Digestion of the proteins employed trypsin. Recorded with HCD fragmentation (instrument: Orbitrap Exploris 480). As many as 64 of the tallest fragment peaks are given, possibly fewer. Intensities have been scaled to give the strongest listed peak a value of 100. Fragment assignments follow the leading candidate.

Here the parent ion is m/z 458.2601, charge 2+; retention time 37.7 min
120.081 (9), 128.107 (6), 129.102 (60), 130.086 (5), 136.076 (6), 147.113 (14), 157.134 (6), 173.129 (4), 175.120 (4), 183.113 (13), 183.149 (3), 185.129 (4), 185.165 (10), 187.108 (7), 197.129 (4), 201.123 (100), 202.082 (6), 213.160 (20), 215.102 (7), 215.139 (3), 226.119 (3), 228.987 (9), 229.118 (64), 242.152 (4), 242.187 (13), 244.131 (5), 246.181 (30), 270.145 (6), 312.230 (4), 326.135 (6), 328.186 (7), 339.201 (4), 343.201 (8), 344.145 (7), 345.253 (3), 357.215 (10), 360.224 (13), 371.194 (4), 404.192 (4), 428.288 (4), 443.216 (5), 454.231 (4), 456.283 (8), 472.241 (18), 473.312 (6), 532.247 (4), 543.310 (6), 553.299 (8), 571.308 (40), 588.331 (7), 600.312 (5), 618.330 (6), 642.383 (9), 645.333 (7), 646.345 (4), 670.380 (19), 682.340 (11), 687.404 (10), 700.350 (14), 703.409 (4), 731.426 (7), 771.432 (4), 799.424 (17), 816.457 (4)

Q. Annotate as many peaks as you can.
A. y(1) +K at 147.11; y(2) +V at 246.18; y(3) +N at 360.22; y(4) +L at 473.31; y(5) +D at 588.33; b(2) +VL at 213.16; b(3) +D at 328.19; b(4) +D at 443.22; y(1)-H2O at 129.10; y(1)-NH3 at 130.09; y(3)-NH3 at 343.20; y(4)-NH3 at 456.28; y(5)-NH3 at 571.31; y(7)-NH3 at 799.42; a(2) at 185.17; internal LDD at 344.15

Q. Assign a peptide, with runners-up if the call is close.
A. VLDDLNVK [0.99]

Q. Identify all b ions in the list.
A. b2, b3 and b4.

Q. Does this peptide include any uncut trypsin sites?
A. No missed sites.